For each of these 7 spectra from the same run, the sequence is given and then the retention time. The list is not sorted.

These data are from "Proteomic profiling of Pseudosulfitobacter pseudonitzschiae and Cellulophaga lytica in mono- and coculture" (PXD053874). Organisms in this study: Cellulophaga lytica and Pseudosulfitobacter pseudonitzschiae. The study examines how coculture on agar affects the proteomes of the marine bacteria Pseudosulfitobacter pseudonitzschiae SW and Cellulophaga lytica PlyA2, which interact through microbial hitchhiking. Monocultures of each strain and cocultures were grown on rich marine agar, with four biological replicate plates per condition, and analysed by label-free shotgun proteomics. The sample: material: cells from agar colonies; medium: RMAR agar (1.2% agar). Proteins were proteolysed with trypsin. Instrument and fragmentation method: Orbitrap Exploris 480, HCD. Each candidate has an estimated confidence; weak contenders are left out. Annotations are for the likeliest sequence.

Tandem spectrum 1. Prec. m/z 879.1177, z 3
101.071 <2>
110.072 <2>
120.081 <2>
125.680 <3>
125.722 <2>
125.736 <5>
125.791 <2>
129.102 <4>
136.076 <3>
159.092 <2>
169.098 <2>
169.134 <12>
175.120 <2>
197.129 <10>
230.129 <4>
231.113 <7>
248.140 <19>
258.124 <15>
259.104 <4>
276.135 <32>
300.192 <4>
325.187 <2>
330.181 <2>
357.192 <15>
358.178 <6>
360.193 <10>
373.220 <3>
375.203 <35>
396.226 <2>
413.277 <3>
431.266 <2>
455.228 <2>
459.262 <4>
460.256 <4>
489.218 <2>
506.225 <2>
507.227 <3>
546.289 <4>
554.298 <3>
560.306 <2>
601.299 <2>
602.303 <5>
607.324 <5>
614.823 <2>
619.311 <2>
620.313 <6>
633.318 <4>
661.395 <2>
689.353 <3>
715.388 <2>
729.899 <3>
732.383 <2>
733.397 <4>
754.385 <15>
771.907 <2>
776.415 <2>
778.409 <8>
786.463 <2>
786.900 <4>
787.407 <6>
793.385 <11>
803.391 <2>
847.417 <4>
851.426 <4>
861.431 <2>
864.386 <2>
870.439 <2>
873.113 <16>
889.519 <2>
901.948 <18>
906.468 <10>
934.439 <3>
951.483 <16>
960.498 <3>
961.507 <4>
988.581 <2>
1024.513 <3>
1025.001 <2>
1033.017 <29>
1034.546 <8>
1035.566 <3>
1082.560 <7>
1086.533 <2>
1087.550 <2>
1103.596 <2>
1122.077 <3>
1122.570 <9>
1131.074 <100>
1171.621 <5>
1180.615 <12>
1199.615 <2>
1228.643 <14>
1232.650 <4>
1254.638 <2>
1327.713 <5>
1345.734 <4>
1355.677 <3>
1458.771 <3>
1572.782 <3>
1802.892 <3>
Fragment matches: 175.120: y1 | 373.220: y3 | 460.256: y4 | 607.324: y5 | 793.385: y7 | 906.468: y8 | 1171.621: y10 | 1228.643: y11 | 614.823: y11 2+ | 1327.713: y12 | 1458.771: y13 | 1572.782: y14 | 786.900: y14 2+ | 851.426: y15 2+ | 1802.892: y16 | 901.948: y16 2+ | 951.483: y17 2+ | 1033.017: y18 2+ | 1082.560: y19 2+ | 1131.074: y20 2+ | 754.385: y20 3+ | 1180.615: y21 2+ | 787.407: y21 3+ | 276.135: b2 | 375.203: b3 | 1024.513: y18-NH3 2+ | 1122.077: y20-H2O 2+ | 1122.570: y20-NH3 2+ | 258.124: b2-H2O | 259.104: b2-NH3 | 357.192: b3-H2O | 358.178: b3-NH3 | 455.228: b4-NH3 | 554.298: b5-NH3 | 101.071: a1 | 248.140: a2 | 873.113: prec-H2O 3+ | 169.134: internal VP-CO | 197.129: internal VP | 360.193: internal PVY | 459.262: internal VPVY | 560.306: internal PVYVT | 689.353: internal PVYVTE | 110.072: H immonium | 120.081: F immonium | 136.076: Y immonium
Peptide call: QFVPVYVTENMVGHKLGEFSPTR
Estimated confidence: high
RT: 36.6 min

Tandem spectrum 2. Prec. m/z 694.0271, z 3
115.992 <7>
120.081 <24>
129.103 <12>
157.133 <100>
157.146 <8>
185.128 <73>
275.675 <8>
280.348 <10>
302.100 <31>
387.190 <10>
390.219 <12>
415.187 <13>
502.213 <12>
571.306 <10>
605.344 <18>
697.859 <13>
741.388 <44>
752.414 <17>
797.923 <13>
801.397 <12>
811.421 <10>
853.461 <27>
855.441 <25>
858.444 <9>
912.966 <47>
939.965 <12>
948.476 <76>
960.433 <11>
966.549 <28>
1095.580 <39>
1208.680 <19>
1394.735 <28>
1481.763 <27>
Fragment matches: 390.219: y3 | 605.344: y5 | 752.414: y6 | 853.461: y7 | 966.549: y8 | 1095.580: y9 | 1208.680: y10 | 1394.735: y12 | 697.859: y12 2+ | 1481.763: y13 | 741.388: y13 2+ | 797.923: y14 2+ | 855.441: y15 2+ | 912.966: y16 2+ | 948.476: y17 2+ | 185.128: b2 | 129.103: y1-H2O | 939.965: y17-NH3 2+ | 157.133: a2 | 302.100: internal ADD | 387.190: internal ISGE | 120.081: F immonium
Peptide call: ALADDISGEIELTFSKGWK
Estimated confidence: high
RT: 47.6 min

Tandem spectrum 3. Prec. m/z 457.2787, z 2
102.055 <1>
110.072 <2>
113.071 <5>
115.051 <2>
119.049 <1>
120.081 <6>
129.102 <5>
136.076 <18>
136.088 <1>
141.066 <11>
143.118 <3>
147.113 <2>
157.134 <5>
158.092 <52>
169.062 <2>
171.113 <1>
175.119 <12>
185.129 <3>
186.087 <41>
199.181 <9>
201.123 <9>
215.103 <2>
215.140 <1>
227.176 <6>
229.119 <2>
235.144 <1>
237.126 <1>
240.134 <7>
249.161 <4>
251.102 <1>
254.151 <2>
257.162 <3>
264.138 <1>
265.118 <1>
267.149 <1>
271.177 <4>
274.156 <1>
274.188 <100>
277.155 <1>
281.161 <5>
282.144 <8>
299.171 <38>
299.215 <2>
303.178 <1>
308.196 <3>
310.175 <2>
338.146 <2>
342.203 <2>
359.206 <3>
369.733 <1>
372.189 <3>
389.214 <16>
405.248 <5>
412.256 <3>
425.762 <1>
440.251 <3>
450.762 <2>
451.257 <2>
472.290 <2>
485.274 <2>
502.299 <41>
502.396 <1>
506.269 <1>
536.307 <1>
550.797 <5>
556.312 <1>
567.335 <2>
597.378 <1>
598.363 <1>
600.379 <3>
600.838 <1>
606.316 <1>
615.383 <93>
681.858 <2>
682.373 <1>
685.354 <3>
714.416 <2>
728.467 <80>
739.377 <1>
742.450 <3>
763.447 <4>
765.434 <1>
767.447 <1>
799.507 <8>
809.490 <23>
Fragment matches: 175.119: y1 | 274.188: y2 | 389.214: y3 | 502.299: y4 | 615.383: y5 | 308.196: y5 2+ | 728.467: y6 | 799.507: y7 | 186.087: b2 | 299.171: b3 | 412.256: b4 | 257.162: y2-NH3 | 372.189: y3-NH3 | 485.274: y4-NH3 | 597.378: y5-H2O | 169.062: b2-NH3 | 281.161: b3-H2O | 282.144: b3-NH3 | 158.092: a2 | 271.177: a3 | 157.134: internal AL-CO | 185.129: internal AL | 199.181: internal LL-CO | 201.123: internal ID-CO | 215.103: internal DV | 227.176: internal LL | 229.119: internal ID | 342.203: internal LID
Peptide call: NALLIDVR
Estimated confidence: high
RT: 29.1 min

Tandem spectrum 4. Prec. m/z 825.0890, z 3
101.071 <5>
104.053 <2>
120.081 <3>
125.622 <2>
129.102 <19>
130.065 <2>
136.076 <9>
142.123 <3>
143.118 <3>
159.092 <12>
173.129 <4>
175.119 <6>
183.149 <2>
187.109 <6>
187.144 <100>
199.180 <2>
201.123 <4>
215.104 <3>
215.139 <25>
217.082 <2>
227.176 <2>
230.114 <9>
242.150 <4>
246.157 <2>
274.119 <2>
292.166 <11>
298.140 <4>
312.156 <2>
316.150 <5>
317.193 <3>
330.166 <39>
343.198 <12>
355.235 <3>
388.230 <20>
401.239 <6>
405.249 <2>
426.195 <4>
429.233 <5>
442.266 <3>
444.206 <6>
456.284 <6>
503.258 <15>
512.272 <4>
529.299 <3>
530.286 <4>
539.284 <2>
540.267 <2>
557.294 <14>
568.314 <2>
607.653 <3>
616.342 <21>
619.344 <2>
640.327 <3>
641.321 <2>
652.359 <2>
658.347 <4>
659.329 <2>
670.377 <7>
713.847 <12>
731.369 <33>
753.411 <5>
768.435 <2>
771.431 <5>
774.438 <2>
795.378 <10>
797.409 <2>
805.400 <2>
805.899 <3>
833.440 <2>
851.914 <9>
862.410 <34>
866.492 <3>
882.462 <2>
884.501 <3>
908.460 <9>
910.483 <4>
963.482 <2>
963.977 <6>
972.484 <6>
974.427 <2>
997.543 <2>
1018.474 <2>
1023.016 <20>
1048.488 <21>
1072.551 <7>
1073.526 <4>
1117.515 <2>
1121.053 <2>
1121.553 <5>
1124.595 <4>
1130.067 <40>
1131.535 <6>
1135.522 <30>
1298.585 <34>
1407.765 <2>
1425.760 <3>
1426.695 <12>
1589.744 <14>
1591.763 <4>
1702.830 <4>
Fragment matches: 175.119: y1 | 246.157: y2 | 317.193: y3 | 388.230: y4 | 503.258: y5 | 616.342: y6 | 731.369: y7 | 862.410: y8 | 1048.488: y9 | 1135.522: y10 | 1298.585: y11 | 1426.695: y12 | 713.847: y12 2+ | 1589.744: y13 | 795.378: y13 2+ | 1702.830: y14 | 851.914: y14 2+ | 908.460: y15 2+ | 972.484: y16 2+ | 1023.016: y17 2+ | 1072.551: y18 2+ | 1130.067: y19 2+ | 215.139: b2 | 330.166: b3 | 429.233: b4 | 530.286: b5 | 658.347: b6 | 771.431: b7 | 884.501: b8 | 1425.760: b12 | 1117.515: y10-H2O | 963.482: y16-H2O 2+ | 963.977: y16-NH3 2+ | 1121.053: y19-H2O 2+ | 1121.553: y19-NH3 2+ | 312.156: b3-H2O | 512.272: b5-H2O | 640.327: b6-H2O | 641.321: b6-NH3 | 753.411: b7-H2O | 866.492: b8-H2O | 1407.765: b12-H2O | 797.409: b13-H2O 2+ | 187.144: a2 | 401.239: a4 | 173.129: internal VT-CO | 187.109: internal DV-CO | 199.180: internal LI-CO | 201.123: internal VT | 215.104: internal DV | 227.176: internal LI | 230.114: internal TQ | 242.150: internal QL | 274.119: internal SW | 292.166: internal YK | 298.140: internal DVT-H2O | 316.150: internal DVT | 343.198: internal TQL | 355.235: internal QLI | 405.249: internal IYK | 442.266: internal VTQL | 456.284: internal TQLI | 568.314: internal IYKY | 101.071: Q immonium | 104.053: M immonium | 136.076: Y immonium | 159.092: W immonium
Peptide call: TIDVTQLIYKYSWMDIDAAAR
Estimated confidence: high
RT: 50.1 min

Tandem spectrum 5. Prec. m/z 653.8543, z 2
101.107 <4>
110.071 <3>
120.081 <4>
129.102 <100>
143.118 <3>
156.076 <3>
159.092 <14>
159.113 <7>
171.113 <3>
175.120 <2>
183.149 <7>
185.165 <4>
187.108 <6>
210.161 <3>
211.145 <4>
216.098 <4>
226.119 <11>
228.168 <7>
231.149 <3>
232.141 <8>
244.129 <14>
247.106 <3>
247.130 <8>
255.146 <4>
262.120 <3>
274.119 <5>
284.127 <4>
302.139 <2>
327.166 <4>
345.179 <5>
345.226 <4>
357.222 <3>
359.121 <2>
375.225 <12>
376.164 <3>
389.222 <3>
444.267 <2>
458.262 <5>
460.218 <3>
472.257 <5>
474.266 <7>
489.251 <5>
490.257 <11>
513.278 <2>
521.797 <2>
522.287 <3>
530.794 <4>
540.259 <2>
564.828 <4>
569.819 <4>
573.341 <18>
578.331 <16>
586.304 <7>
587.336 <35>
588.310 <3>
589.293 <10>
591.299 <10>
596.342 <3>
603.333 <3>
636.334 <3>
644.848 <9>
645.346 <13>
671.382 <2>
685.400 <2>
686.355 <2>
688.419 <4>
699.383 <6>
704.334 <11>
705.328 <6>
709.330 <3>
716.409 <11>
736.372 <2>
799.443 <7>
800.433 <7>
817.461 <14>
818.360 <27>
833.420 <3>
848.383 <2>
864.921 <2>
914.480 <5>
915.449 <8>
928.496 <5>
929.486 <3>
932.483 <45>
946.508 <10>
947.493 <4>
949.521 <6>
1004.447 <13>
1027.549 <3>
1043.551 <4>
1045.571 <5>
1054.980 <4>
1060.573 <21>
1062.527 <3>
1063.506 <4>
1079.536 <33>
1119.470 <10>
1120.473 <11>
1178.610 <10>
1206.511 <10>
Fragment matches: 247.130: y2 | 375.225: y3 | 490.257: y4 | 591.299: y5 | 1079.536: y9 | 1178.610: y10 | 228.168: b2 | 603.333: b5 | 716.409: b6 | 817.461: b7 | 932.483: b8 | 1060.573: b9 | 530.794: b9 2+ | 587.336: b10 2+ | 1062.527: y9-NH3 | 210.161: b2-H2O | 211.145: b2-NH3 | 357.222: b3-H2O | 472.257: b4-NH3 | 586.304: b5-NH3 | 699.383: b6-NH3 | 799.443: b7-H2O | 800.433: b7-NH3 | 914.480: b8-H2O | 915.449: b8-NH3 | 1043.551: b9-NH3 | 521.797: b9-H2O 2+ | 522.287: b9-NH3 2+ | 578.331: b10-H2O 2+ | 101.107: a1 | 688.419: a6 | 644.848: prec-H2O 2+ | 645.346: prec-NH3 2+ | 244.129: internal DK | 262.120: internal FN | 327.166: internal TDK-H2O | 345.179: internal TDK | 376.164: internal FNN | 458.262: internal LTDK | 120.081: F immonium
Peptide call: KVFNNLTDKLD
Estimated confidence: high
Probably co-isolated: VSDWNDDEIGR (2+), giving 175.120: y1 | 187.108: b2 | 232.141: y2 | 345.226: y3 | 474.266: y4 | 589.293: y5 | 818.360: y7 | 1004.447: y8 | 1119.470: y9 | 1206.511: y10
RT: 22.9 min

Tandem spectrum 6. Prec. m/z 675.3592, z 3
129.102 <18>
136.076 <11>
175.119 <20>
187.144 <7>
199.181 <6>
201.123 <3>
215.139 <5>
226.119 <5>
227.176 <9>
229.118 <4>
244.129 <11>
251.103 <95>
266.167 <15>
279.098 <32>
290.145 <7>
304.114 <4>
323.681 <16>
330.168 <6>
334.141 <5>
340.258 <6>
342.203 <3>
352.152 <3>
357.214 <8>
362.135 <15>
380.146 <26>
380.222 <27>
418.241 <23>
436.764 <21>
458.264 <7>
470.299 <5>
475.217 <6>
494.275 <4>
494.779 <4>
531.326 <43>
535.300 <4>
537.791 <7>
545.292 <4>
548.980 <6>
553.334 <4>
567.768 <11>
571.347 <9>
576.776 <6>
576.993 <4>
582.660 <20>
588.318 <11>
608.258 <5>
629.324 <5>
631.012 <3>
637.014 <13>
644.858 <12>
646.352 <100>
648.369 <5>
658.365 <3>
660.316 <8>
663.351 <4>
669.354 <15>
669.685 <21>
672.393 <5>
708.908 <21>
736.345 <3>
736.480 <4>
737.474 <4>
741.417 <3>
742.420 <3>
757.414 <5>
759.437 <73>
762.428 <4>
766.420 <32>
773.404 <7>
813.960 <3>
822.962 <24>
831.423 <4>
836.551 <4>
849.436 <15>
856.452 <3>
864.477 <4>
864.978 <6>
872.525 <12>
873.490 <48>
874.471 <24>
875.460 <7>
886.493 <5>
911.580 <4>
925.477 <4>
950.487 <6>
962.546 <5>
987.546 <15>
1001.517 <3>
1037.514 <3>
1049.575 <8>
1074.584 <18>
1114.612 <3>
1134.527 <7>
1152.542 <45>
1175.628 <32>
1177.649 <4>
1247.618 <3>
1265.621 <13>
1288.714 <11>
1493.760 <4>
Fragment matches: 175.119: y1 | 290.145: y2 | 418.241: y3 | 531.326: y4 | 266.167: y4 2+ | 646.352: y5 | 323.681: y5 2+ | 759.437: y6 | 380.222: y6 2+ | 872.525: y7 | 436.764: y7 2+ | 987.546: y8 | 494.275: y8 2+ | 1074.584: y9 | 537.791: y9 2+ | 1175.628: y10 | 588.318: y10 2+ | 1288.714: y11 | 644.858: y11 2+ | 708.908: y12 2+ | 766.420: y13 2+ | 822.962: y14 2+ | 548.980: y14 3+ | 873.490: y15 2+ | 582.660: y15 3+ | 637.014: y16 3+ | 279.098: b2 | 380.146: b3 | 608.258: b5 | 736.345: b6 | 849.436: b7 | 950.487: b8 | 1037.514: b9 | 1152.542: b10 | 576.776: b10 2+ | 1265.621: b11 | 925.477: b16 2+ | 629.324: y5-NH3 | 757.414: y13-H2O 2+ | 813.960: y14-H2O 2+ | 864.477: y15-H2O 2+ | 864.978: y15-NH3 2+ | 362.135: b3-H2O | 475.217: b4-H2O | 831.423: b7-H2O | 1134.527: b10-H2O | 567.768: b10-H2O 2+ | 1247.618: b11-H2O | 251.103: a2 | 352.152: a3 | 669.354: prec-H2O 3+ | 669.685: prec-NH3 3+ | 187.144: internal TL-CO | 199.181: internal IL-CO | 201.123: internal LD-CO | 215.139: internal TL | 227.176: internal IL | 229.118: internal LD | 244.129: internal DK | 304.114: internal TSD | 330.168: internal TLD | 342.203: internal DIL | 357.214: internal LDK | 458.264: internal TLDK | 470.299: internal LDKI | 136.076: Y immonium | 494.779: y8 2+ iso1
Peptide call: DYTLDKITSDILDLKDR
Estimated confidence: high
RT: 41.8 min

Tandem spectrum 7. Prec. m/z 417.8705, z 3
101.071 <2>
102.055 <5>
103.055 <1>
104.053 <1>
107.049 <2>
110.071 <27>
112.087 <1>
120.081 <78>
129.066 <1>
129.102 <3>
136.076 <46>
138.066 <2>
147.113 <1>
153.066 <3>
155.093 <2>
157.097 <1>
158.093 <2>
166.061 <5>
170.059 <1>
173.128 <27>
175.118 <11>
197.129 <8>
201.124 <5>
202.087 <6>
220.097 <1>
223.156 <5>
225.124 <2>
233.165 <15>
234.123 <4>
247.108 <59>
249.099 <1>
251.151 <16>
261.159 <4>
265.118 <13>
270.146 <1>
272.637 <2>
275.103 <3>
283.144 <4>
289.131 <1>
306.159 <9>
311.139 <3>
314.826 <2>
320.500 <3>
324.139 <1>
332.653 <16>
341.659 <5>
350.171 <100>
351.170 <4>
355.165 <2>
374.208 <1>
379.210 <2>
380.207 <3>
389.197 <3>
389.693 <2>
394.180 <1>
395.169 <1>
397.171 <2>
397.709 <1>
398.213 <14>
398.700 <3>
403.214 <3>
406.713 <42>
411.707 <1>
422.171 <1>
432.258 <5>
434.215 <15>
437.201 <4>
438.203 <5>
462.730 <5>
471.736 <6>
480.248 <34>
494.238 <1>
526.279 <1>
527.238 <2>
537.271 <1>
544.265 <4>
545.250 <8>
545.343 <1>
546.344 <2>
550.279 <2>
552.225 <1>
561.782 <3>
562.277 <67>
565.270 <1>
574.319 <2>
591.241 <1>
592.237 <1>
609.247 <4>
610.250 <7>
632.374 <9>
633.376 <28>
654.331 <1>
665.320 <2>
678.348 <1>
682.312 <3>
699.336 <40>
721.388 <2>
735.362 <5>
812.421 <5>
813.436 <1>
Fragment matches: 175.118: y1 | 306.159: y2 | 434.215: y3 | 562.277: y4 | 699.336: y5 | 350.171: y5 2+ | 812.421: y6 | 406.713: y6 2+ | 480.248: y7 2+ | 320.500: y7 3+ | 561.782: y8 2+ | 158.093: y1-NH3 | 289.131: y2-NH3 | 544.265: y4-H2O | 545.250: y4-NH3 | 682.312: y5-NH3 | 341.659: y5-NH3 2+ | 471.736: y7-NH3 2+ | 275.103: b2-H2O | 422.171: b3-H2O | 102.055: a1 | 265.118: a2 | 223.156: internal LH-CO | 233.165: internal FL-CO | 251.151: internal LH | 261.159: internal FL | 283.144: internal YF-CO | 311.139: internal YF | 379.210: internal LHQ | 526.279: internal FLHQ | 101.071: Q immonium | 104.053: M immonium | 110.071: H immonium | 112.087: R-NH3 immonium | 120.081: F immonium | 136.076: Y immonium
Peptide call: EYFLHQQMR
Estimated confidence: high
RT: 20.7 min